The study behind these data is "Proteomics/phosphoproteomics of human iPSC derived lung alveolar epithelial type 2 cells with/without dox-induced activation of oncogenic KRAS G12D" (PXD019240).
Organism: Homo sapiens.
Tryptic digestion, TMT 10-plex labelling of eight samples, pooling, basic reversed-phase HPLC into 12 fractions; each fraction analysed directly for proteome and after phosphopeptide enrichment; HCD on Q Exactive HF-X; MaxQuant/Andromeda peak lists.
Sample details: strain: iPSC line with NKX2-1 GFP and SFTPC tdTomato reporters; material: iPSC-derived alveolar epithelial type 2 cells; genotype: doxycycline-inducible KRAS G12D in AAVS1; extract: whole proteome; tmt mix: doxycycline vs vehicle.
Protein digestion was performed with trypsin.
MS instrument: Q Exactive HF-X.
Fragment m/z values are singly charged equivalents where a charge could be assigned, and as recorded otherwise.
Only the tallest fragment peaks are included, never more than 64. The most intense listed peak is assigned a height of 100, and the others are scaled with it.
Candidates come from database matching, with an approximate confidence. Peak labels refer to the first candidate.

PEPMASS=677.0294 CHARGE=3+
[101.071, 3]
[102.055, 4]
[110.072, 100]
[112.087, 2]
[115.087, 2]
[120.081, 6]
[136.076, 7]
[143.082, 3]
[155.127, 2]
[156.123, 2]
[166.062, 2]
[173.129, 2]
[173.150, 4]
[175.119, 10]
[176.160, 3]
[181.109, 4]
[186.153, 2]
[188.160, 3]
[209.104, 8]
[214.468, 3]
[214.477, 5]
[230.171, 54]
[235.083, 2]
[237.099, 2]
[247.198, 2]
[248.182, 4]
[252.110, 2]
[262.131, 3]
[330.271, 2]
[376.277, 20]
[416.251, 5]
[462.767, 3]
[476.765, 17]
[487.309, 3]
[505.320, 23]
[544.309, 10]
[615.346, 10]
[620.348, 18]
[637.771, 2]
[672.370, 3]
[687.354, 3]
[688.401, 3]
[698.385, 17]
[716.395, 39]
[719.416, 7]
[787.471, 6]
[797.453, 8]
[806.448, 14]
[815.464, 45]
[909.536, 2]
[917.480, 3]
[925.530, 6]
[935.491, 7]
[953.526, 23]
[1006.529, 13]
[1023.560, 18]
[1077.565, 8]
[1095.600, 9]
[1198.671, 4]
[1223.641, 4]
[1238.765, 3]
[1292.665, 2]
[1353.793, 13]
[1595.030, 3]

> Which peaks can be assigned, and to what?
y1	376.28
y2	505.32
y3	620.35
y4	719.42
y5	806.45
y6	935.49
y7	1006.53
y8	1077.57
b1	416.25
b2	544.31
b3	615.35
b4	716.40
b5	815.46
b6++	476.77
b7	1023.56
b9	1223.64
y2-H2O	487.31
y6-H2O	917.48
b4-H2O	698.39
b5-H2O	797.45
b10-H2O	1292.67
a4	688.40
a5	787.47
internal AA-CO	115.09
internal AA	143.08
internal HA-CO	181.11
internal HA	209.10
imm Q	101.07
imm E	102.06
imm H	110.07
cleaved tag	230.17

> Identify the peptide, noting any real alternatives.
  (+229.16)-WQATVHAAESVDEK(+229.16) (confident, 99%)